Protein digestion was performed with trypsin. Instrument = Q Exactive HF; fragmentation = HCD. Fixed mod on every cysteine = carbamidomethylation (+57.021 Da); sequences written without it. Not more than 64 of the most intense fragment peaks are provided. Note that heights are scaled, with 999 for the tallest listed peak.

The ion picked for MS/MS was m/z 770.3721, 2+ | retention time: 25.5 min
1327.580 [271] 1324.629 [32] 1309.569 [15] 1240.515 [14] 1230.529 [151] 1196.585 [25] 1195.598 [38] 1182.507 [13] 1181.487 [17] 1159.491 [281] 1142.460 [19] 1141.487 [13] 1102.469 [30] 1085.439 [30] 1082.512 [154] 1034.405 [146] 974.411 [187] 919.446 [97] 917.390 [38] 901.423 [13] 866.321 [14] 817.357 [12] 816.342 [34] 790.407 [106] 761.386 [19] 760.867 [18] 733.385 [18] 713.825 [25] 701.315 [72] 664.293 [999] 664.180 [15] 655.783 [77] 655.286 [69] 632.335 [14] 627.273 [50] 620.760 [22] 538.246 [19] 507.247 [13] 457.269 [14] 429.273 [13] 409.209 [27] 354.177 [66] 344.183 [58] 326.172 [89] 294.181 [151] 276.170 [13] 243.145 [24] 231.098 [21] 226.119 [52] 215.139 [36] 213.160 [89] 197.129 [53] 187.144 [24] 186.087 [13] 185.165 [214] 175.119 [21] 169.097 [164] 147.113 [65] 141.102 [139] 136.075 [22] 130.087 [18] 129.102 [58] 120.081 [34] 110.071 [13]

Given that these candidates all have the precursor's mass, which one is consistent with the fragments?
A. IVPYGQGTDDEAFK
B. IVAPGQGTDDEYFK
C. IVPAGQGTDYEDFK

C, IVPAGQGTDYEDFK.

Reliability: confident, 99%
Peak identities: {"y1": 147.113, "y2": 294.181, "y3": 409.209, "y4": 538.246, "y5": 701.315, "y6": 816.342, "y7": 917.390, "y8": 974.411, "y9": 1102.469, "y10": 1159.491, "y11": 1230.529, "y12": 1327.580, "y12²⁺": 664.293, "y13²⁺": 713.825, "b2": 213.160, "y1-H2O": 129.102, "y1-NH3": 130.087, "y2-H2O": 276.170, "y9-NH3": 1085.439, "y10-H2O": 1141.487, "y10-NH3": 1142.460, "y12-H2O": 1309.569, "y12-H2O²⁺": 655.286, "y12-NH3²⁺": 655.783, "a2": 185.165, "PA-CO internal": 141.102, "PA internal": 169.097, "GQ internal": 186.087, "VP internal": 197.129, "PAG internal": 226.119, "PAGQ internal": 354.177, "imm(F)": 120.081, "imm(Y)": 136.075}
Further peaks fit a co-eluting peptide: ITEIYEGTSEIQR (2+, m/z 769.89): y1 175.119, b2 215.139, b3 344.183, b4 457.269, y5 632.335, y6 733.385, y7 790.407, y8 919.446, y9 1082.512, y10 1195.598